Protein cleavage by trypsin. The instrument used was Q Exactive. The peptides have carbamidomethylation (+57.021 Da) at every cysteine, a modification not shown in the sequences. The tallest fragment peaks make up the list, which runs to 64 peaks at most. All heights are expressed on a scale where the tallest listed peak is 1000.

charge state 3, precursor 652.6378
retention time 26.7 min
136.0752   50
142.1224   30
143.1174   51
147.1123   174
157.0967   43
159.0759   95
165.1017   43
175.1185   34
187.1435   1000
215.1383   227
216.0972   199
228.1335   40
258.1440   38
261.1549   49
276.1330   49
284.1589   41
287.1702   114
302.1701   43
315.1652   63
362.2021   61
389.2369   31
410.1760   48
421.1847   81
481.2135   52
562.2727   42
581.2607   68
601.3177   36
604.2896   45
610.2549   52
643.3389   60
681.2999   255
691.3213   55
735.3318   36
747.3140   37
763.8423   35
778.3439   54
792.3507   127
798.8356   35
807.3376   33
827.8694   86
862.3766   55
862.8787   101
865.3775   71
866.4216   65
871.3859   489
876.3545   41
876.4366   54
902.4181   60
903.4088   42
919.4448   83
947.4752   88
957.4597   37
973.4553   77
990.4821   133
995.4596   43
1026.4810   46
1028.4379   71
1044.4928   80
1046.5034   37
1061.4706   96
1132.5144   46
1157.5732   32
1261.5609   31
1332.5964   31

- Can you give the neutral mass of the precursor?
  Result 1954.892 Da; calc: (m/z − 1.00728) × 3.

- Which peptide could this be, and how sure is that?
  TLSAGGHAEHEGKPYCNK (prob. 99%)

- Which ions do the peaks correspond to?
  147.11 [y1], 261.15 [y2], 421.18 [y3], 681.30 [y5], 866.42 [y7], 995.46 [y8], 1132.51 [y9], 1261.56 [y10], 1332.60 [y11], 735.33 [y12++], 763.84 [y13++], 792.35 [y14++], 827.87 [y15++], 871.39 [y16++], 581.26 [y16+++], 215.14 [b2], 302.17 [b3], 862.38 [y16-H2O++], 862.88 [y16-NH3++], 284.16 [b3-H2O], 187.14 [a2], 159.08 [int. SA], 216.10 [int. SAG], 315.17 [int. EGK], 136.08 [imm Y]